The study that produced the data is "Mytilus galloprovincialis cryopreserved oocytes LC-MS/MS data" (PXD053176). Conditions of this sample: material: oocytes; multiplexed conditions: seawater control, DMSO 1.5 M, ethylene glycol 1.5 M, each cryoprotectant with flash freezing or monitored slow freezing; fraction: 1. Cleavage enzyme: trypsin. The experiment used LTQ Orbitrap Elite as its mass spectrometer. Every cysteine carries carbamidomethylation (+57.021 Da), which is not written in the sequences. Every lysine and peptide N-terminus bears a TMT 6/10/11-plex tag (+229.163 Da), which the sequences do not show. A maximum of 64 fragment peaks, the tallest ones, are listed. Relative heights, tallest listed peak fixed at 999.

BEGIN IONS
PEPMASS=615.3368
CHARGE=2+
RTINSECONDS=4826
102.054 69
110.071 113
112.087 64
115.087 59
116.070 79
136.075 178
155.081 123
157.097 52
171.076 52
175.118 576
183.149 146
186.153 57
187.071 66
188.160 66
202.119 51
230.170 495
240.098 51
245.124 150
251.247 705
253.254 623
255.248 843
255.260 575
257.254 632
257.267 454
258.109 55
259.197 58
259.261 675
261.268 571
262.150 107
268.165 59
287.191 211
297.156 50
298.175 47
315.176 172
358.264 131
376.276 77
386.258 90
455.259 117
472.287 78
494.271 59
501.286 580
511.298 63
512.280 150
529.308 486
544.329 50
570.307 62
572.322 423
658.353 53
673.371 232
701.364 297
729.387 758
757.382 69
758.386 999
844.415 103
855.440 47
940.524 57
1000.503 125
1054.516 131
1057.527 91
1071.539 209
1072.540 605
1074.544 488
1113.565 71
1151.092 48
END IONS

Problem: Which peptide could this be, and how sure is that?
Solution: GVDAEGPLSR
Chance of being right: 99%
Close rivals: n/a

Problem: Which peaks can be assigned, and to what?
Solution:
mz,ion
175.12,y1
262.15,y2
472.29,y4
529.31,y5
658.35,y6
729.39,y7
844.42,y8
287.19,b1
386.26,b2
501.29,b3
572.32,b4
701.36,b5
758.39,b6
855.44,b7
245.12,y2-NH3
455.26,y4-NH3
511.30,y5-H2O
512.28,y5-NH3
259.20,a1
358.26,a2
544.33,a4
673.37,a5
240.10,internal AEG-H2O
258.11,internal AEG
268.17,internal GPL
298.18,internal PLS
102.05,Imm-E
112.09,Imm-R-NH3
230.17,whole tag

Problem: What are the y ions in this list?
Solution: y1, y2, y4, y5, y6, y7 and y8.

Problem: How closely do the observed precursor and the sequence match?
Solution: We calculate m/z 615.3380, so the error is -2.0 ppm.